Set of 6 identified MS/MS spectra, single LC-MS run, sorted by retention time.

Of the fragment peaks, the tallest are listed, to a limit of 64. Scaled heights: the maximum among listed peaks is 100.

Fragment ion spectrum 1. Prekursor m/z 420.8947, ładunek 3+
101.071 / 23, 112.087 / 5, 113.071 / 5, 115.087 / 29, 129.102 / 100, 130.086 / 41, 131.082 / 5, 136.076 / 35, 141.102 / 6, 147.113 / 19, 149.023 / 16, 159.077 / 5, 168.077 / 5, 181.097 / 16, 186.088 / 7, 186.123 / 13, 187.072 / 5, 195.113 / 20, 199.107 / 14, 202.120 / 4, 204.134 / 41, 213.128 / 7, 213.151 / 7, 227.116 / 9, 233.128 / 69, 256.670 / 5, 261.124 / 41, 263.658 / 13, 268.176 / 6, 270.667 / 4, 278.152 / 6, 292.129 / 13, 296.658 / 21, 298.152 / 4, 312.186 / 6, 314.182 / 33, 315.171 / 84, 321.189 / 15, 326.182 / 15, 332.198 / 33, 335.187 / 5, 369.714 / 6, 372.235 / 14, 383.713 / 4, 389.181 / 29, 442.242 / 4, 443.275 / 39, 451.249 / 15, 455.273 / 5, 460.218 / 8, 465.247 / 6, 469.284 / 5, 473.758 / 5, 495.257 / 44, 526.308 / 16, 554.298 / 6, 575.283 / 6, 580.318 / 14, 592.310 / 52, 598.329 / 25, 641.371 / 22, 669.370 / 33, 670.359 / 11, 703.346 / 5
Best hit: ASRKPEPYQGK (confident)
Precursor mass error: +0.0 ppm
Annotated peaks:
129.102  y1-18
315.171  y3-17
233.128  int(PY-28)
592.310  y5
495.257  y4
204.134  y2
130.086  y1-17
261.124  int(PY)
443.275  b4
136.076  Imm-Y
332.198  y3
314.182  y3-18
669.370  b6
389.181  int(PYQ)
101.071  Imm-Q
641.371  a6
296.658  y5^2
147.113  y1
326.182  b6-18^2
372.235  int(SRK)
186.123  y2-18
292.129  int(YQ)
186.088  int(QG)
465.247  b8^2
575.283  y5-17
112.087  Imm-R-17
473.758  y8^2
159.077  b2
131.082  a2
703.346  y6-18
335.187  b6^2
270.667  b5^2
383.713  b7^2
298.152  b3-17

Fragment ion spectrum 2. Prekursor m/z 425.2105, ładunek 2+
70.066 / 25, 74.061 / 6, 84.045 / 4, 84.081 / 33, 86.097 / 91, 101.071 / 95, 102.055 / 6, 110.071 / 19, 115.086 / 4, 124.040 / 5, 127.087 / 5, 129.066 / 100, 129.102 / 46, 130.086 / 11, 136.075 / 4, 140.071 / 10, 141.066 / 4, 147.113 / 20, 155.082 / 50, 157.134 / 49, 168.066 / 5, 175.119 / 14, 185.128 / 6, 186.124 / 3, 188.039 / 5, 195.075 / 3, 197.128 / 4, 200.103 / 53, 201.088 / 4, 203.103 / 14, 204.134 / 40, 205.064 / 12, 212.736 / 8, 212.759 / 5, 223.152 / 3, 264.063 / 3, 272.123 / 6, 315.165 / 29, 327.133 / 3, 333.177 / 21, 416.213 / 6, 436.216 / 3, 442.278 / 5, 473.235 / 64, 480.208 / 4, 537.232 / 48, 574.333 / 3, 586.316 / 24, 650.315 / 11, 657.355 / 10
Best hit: GAALGM[Oxidation]EGK (confident)
Precursor mass error: +0.3 ppm
Annotated peaks:
129.066  b2
101.071  a2
86.097  Imm-L/I
473.235  y5-64
200.103  b3
157.134  int(AL-28)
537.232  y5
129.102  y1-18
204.134  y2
84.081  Imm-K-17
315.165  y3-18
586.316  y6-64
333.177  y3
147.113  y1
205.064  int(GM[Oxidation])
650.315  y6
130.086  y1-17
657.355  y7-64
416.213  y4-64
102.055  Imm-E
185.128  int(AL)
84.045  Imm-E-18
480.208  y4
186.124  y2-18

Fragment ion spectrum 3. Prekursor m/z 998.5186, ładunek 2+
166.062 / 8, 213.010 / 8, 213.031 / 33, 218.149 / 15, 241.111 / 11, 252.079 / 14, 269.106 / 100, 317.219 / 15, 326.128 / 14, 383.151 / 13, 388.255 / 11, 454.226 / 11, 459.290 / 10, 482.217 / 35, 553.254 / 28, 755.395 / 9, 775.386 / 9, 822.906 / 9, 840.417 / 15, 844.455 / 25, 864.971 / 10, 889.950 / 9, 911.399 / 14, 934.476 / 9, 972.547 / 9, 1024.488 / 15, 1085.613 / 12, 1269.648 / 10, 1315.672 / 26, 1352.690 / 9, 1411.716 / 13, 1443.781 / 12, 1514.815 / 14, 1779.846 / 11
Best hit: MHGGVAKDDLKAENAAAVAK (confident)
Precursor mass error: +0.9 ppm
Annotated peaks:
269.106  b2
482.217  b5
553.254  b6
1315.672  y13
844.455  y9
840.417  b17^2
317.219  y3
218.149  y2
1024.488  b10
326.128  b3
1514.815  y15
911.399  b9
383.151  b4
1443.781  y14
241.111  a2
454.226  a5
388.255  y4
459.290  y5
972.547  y10
889.950  b18^2
755.395  y8-18

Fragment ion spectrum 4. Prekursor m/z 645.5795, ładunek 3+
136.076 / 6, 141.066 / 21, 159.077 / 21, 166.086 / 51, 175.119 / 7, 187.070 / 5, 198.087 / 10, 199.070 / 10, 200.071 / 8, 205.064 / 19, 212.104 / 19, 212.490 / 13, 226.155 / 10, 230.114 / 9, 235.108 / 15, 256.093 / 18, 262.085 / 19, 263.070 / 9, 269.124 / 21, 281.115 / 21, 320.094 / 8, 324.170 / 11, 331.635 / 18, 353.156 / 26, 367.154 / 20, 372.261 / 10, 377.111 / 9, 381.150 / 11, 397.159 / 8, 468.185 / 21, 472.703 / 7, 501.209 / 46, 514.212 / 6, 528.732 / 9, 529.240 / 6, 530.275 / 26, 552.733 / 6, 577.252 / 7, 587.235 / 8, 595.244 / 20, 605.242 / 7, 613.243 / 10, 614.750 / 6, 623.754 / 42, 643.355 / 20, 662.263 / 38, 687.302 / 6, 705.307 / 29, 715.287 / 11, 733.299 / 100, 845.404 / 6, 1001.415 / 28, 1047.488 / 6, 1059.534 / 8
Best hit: DAGHSHGAPGGGMGGM[Oxidation]GGM[Oxidation]DF (confident)
Precursor mass error: +1.3 ppm
Annotated peaks:
733.299  b8
166.086  y1
501.209  b12^2
623.754  b15^2
662.263  b7
705.307  a8
1001.415  b12
353.156  a4
281.115  y2
159.077  a2
468.185  b5
269.124  int(PGGG)
367.154  b8^2
595.244  b14^2
212.104  int(PGG)
205.064  int(GM[Oxidation])
262.085  int(GGM[Oxidation])
331.635  b7^2
381.150  b4
715.287  b8-18
377.111  int(GGM[Oxidation]D)
263.070  int(M[Oxidation]D)
587.235  b6-18
472.703  b11^2
605.242  b6
614.750  b15-18^2
187.070  b2

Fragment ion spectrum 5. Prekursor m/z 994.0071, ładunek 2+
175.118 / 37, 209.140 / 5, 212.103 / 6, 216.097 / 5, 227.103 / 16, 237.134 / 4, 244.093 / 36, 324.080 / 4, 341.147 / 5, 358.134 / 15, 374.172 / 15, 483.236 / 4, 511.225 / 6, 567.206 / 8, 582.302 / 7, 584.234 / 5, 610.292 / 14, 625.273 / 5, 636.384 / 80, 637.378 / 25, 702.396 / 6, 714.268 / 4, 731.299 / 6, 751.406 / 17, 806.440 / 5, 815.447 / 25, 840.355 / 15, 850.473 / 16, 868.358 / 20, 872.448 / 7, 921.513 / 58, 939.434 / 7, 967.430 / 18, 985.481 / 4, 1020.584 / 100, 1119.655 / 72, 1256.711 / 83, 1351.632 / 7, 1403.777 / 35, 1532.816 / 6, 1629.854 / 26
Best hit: NENPDFHVVAIDYGLKR (fairly confident)
Precursor mass error: +1.9 ppm
Annotated peaks:
636.384  y5
175.118  y1
244.093  b2
1629.854  y14
815.447  y14^2
751.406  y6
358.134  b3
610.292  b11-17^2
872.448  y15^2
1351.632  b12
1532.816  y13
216.097  a2
806.440  y14-18^2
985.481  precursor-17^2

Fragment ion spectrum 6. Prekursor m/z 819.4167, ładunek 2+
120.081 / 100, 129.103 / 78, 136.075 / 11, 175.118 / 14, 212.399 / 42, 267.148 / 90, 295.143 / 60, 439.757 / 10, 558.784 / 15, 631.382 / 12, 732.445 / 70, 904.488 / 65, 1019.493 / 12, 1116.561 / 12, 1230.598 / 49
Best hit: FFIGGPDGDTGLTGRK (fairly confident)
Precursor mass error: -1.3 ppm
Annotated peaks:
120.081  Imm-F
267.148  a2
129.103  y1-18
732.445  y7
904.488  y9
295.143  b2
1230.598  y13
558.784  y11^2
1019.493  y10
1116.561  y11
631.382  y6

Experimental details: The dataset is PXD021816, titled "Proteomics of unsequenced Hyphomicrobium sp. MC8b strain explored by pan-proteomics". Taxon: Hyphomicrobium sp. MC8b. The protease used was trypsin. Spectrometer: Q Exactive HF.